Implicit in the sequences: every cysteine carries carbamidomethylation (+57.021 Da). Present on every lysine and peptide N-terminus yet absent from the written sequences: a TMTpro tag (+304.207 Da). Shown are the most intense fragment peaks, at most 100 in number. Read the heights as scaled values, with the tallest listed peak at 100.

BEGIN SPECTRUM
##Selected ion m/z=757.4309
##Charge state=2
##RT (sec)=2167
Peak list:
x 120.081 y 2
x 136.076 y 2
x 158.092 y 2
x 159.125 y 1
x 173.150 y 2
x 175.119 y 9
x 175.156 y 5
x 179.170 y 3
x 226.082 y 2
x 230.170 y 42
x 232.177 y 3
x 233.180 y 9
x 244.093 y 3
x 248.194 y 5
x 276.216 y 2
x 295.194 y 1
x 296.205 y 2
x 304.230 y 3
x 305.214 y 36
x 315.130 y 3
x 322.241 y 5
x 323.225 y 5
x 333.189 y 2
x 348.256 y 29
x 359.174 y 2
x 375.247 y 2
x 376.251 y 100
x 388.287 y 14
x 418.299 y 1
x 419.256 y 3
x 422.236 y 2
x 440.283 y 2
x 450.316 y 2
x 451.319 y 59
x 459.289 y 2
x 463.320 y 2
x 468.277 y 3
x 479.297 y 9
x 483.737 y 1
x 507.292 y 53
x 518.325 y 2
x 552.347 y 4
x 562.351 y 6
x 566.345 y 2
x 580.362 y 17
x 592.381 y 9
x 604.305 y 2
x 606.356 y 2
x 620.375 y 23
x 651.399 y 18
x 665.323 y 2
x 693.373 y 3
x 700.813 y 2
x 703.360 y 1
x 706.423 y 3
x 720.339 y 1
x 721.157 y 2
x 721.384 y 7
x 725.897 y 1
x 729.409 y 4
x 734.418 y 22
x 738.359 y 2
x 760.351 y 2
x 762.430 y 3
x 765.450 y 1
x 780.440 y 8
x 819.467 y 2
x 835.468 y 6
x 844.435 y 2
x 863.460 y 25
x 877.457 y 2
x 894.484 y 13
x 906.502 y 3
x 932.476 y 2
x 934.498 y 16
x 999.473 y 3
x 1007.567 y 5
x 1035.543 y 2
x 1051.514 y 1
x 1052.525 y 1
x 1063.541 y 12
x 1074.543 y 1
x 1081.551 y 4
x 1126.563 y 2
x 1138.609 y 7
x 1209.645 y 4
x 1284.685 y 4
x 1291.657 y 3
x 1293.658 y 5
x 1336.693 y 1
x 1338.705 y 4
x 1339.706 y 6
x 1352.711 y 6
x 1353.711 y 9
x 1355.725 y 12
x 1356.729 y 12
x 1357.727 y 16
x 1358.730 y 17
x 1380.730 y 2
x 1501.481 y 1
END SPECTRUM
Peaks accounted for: 451.32 y1 +K | 580.36 y2 +E | 651.40 y3 +A | 780.44 y4 +E | 894.48 y5 +N | 1007.57 y6 +L | 1138.61 y7 +M | 376.25 b1 +A | 507.29 b2 +M | 620.38 b3 +L | 734.42 b4 +N | 863.46 b5 +E | 934.50 b6 +A | 1063.54 b7 +E | 562.35 y2-H2O | 762.43 y4-H2O | 877.46 y5-NH3 | 348.26 a1 | 479.30 a2 | 592.38 a3 | 706.42 a4 | 835.47 a5 | 906.50 a6 | 1035.54 a7 | 226.08 internal NE-H2O | 244.09 internal NE | 315.13 internal NEA | 359.17 internal MLN | 305.21 cleaved tag
Rank 1: AMLNEAEK, 0.99
Chemical formula: C53[13C]14H114N12[15N]4O20S | Calculated monoisotopic mass: 1512.8467 Da | Matched intensity: 62% | Bonds covered: 7 of 7 | From protein: Microtubule-actin cross-linking factor 1 (Macf1, D3ZHV2) | Residues: 2885-2892 | Precursor neutral mass: 1512.847 Da | Residues the ladder does not order: none

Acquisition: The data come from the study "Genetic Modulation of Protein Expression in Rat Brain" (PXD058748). The biological source of the sample is Rattus norvegicus. Sample details: material: whole brain. Digestion was done with trypsin. Instrument: Orbitrap Fusion (fragmentation by HCD).